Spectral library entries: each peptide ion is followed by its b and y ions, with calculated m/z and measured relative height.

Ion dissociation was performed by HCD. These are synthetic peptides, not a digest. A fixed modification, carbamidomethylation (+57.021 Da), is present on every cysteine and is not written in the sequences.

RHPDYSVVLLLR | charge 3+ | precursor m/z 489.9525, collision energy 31
```
147.59/33 = b2++
175.12/999 = y1
201.15/14 = y3++
253.63/226 = b4++
257.69/28 = y4++
288.20/294 = y2
294.17/200 = b2
335.16/133 = b5++
378.67/215 = b6++
401.29/368 = y3
477.74/88 = b8++
506.25/544 = b4
514.37/633 = y4
613.44/448 = y5
712.51/190 = y6
756.34/212 = b6
799.54/106 = y7
855.41/82 = b7
954.48/29 = b8
962.60/25 = y8
```

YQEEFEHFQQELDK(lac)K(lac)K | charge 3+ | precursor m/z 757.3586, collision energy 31
```
147.11/459 = y1
292.13/999 = b2
347.23/503 = y2
421.17/227 = b3
482.20/49 = b7++
547.34/242 = y3
550.21/84 = b4
654.35/11 = y9++
662.37/399 = y4
683.79/44 = b10++
722.88/260 = y10++
775.46/129 = y5
787.40/93 = y11++
860.93/347 = y12++
904.50/244 = y6
925.45/147 = y13++
989.97/460 = y14++
1032.56/173 = y7
1054.00/83 = y15++
1110.45/22 = b8
1160.62/170 = y8
1307.68/190 = y9
1444.74/117 = y10
1495.61/37 = b11
1720.85/9 = y12
```

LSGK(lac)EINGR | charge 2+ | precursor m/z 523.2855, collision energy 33
```
175.12/296 = y1
201.12/342 = b2
230.14/17 = y4++
232.14/121 = y2
258.14/199 = b3
346.18/312 = y3
394.72/110 = y6++
458.26/39 = b4
459.27/581 = y4
466.74/61 = y8++
587.30/36 = b5
588.31/999 = y5
788.43/192 = y6
845.45/769 = y7
932.48/831 = y8
```

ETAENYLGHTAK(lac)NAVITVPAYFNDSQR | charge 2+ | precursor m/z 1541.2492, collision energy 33
```
175.12/86 = y1
231.10/10 = b2
302.13/10 = b3
303.18/20 = y2
390.21/298 = y3
431.18/11 = b4
505.24/36 = y4
545.22/22 = b5
619.28/59 = y5
708.28/46 = b6
766.35/101 = y6
821.37/10 = b7
878.39/21 = b8
929.41/66 = y7
1000.45/38 = y8
1015.45/103 = b9
1097.50/999 = y9
1116.50/77 = b10
1131.07/14 = y20++
1187.53/51 = b11
1196.57/130 = y10
1297.62/230 = y11
1387.65/40 = b12
1410.70/205 = y12
1501.69/40 = b13
1509.77/80 = y13
1572.73/46 = b14
1580.81/51 = y14
1671.80/45 = b15
1694.85/58 = y15
1784.88/18 = b16
1894.97/16 = y16
1966.00/27 = y17
```

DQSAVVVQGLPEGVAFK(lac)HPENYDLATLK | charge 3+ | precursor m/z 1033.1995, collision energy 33
```
147.11/155 = y1
244.09/463 = b2
260.20/175 = y2
331.12/215 = b3
361.24/189 = y3
402.16/347 = b4
432.28/155 = y4
501.23/514 = b5
545.37/218 = y5
582.30/117 = y10++
600.30/274 = b6
699.37/70 = b7
859.94/121 = y14++
884.45/53 = b9
937.50/103 = y8
937.99/118 = y16++
1051.03/999 = y18++
1066.54/59 = y9
1107.58/54 = y19++
1136.09/262 = y20++
1163.59/738 = y10
1219.60/69 = b22++
1249.65/145 = y22++
1299.18/85 = y23++
1300.65/406 = y11
1500.77/186 = y12
1597.82/193 = b16
1647.84/98 = y13
1718.87/153 = y14
1874.96/53 = y16
```

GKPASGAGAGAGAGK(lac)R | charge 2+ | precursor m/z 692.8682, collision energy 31
```
175.12/487 = y1
186.12/230 = b2
354.21/59 = b4
432.26/93 = y3
441.25/30 = b5
498.27/9 = b6
503.29/39 = y4
551.78/64 = y13++
560.32/88 = y5
569.30/56 = b7
600.31/999 = y14++
631.35/61 = y6
688.37/202 = y7
759.41/135 = y8
816.43/456 = y9
825.42/54 = b11
887.47/165 = y10
944.49/163 = y11
1031.52/380 = y12
1102.56/149 = y13
1199.61/313 = y14
```

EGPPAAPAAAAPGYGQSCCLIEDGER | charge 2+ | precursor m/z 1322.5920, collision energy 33
```
175.12/253 = y1
361.18/622 = y3
476.21/211 = y4
523.25/465 = b6
605.25/290 = y5
1229.56/324 = y24++
1740.73/999 = y15
1882.81/214 = y17
```

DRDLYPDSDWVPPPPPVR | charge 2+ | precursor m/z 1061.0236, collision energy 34
```
175.12/999 = y1
272.14/189 = b2
387.16/132 = b3
468.29/108 = y4
500.25/118 = b4
565.35/150 = y5
663.31/164 = b5
759.45/745 = y7
875.39/949 = b7
1003.51/433 = y17++
1044.60/758 = y9
1077.45/508 = b9
1246.66/463 = y11
1362.60/399 = b11
1458.74/347 = y13
```

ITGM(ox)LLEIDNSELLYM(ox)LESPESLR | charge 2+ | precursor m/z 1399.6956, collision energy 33
```
175.12/865 = y1
215.14/118 = b2
288.20/176 = y2
375.24/350 = y3
419.20/374 = b4
532.28/287 = b5
601.33/698 = y5
688.36/999 = y6
817.41/481 = y7
930.49/597 = y8
```

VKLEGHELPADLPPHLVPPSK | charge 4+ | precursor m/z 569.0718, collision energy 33
```
147.11/724 = y1
228.17/145 = b2
234.14/68 = y2
331.20/119 = y3
332.69/40 = b6++
341.25/32 = b3
389.23/94 = y7++
397.21/355 = b11+++
397.21/355 = b7++
428.25/999 = y4
437.76/41 = y8++
453.76/68 = b8++
456.59/149 = y13+++
486.29/671 = y9++
527.32/120 = y5
537.80/48 = b10++
542.83/76 = y10++
545.29/62 = b15+++
595.31/163 = b11++
635.86/63 = y12++
640.40/65 = y6
651.86/86 = b12++
664.38/151 = b6
682.71/58 = y19+++
684.39/170 = y13++
725.40/49 = y20+++
777.46/129 = y7
793.42/179 = b7
874.51/312 = y8
906.50/191 = b8
971.57/351 = y9
1084.65/47 = y10
```